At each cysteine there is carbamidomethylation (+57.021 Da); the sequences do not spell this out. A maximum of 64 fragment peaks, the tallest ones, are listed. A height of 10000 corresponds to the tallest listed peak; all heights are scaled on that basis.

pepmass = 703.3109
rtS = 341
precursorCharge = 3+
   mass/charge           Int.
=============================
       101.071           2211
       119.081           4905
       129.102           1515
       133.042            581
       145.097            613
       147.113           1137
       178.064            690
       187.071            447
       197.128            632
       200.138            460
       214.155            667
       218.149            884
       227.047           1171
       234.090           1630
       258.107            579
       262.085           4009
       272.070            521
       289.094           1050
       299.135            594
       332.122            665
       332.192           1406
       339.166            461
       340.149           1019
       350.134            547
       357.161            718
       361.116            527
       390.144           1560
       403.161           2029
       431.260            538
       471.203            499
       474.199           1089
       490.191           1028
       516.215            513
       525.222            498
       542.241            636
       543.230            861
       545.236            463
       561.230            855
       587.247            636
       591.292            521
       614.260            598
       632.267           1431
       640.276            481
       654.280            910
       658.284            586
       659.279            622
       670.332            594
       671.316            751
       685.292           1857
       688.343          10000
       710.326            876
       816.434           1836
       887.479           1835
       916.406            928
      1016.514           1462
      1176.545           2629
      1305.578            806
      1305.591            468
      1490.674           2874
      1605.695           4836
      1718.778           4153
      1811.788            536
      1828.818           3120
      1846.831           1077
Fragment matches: y(1) +K 147.113, y(2) +A 218.149, y(3) +N 332.192, y(4) +V 431.260, y(5) +C 591.292, y(6) +P 688.343, y(7) +K 816.434, y(8) +A 887.479, y(9) +E 1016.514, y(10) +C 1176.545, y(11) +E 1305.591, y(12)²⁺ +N 710.326, y(13) +A 1490.674, y(14) +D 1605.695, y(15) +L 1718.778, y(16) +Q 1846.831, b(2) +TC 262.085, b(3) +Q 390.144, y(1)-H2O 129.102, y(2)-H2O 200.138, y(6)-NH3 671.316, y(16)-H2O 1828.818, a(2) 234.090, int(DA) 187.071, int(CQ) 289.094, int(CEA) 361.116, int(PCVN) 471.203, int(PCVNA) 542.241, Imm-Q 101.071, Imm-C(cam) 133.042
Top candidate: TCQLDANECEAKPCVNAK
Confidence: 0.99
Modifications: only the fixed ones
Molecular formula: C83H138N26O32S3
Theoretical neutral mass: 2106.9133 Da
Mass error: -1.1 ppm
Share of listed intensity explained: 64%
Precursor neutral mass: 2106.911 Da
Order not fixed by the main ion series: T1-C2

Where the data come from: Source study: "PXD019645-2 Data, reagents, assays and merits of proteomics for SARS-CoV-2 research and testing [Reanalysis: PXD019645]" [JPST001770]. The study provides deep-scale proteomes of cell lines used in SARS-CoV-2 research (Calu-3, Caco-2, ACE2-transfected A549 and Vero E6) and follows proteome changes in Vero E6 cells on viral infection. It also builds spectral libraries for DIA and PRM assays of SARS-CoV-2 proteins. The proteins had been digested by trypsin. The experiment used Orbitrap Fusion Lumos as its mass spectrometer.